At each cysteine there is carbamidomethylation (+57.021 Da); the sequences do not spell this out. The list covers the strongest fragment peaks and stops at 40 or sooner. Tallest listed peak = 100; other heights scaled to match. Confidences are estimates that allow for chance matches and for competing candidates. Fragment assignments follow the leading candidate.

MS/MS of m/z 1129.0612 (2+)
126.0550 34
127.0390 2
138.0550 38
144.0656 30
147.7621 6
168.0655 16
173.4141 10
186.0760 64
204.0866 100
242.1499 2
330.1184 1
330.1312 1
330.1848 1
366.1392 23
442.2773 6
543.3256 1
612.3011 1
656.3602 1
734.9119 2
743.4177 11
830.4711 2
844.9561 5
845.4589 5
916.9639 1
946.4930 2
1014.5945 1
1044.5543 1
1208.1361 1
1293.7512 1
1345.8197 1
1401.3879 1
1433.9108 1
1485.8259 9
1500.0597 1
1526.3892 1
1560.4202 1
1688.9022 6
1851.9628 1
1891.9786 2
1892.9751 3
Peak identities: nothing assigned
Best match: none found
Precursor neutral mass: 2256.108 Da

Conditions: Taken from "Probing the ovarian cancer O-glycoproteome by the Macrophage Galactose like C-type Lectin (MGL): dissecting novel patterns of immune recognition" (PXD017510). Sample from Homo sapiens. Sample details: strain: OVCAR-3; material: total cell lysate; genotype: COSMC knockout (SimpleCell); medium: RPMI 1640 with 10% fetal calf serum; health: ovarian cancer; extract: VVA lectin weak affinity chromatography Tn-glycopeptide enrichment. The peptides come from proteins digested with trypsin. Measured on Orbitrap Fusion (HCD).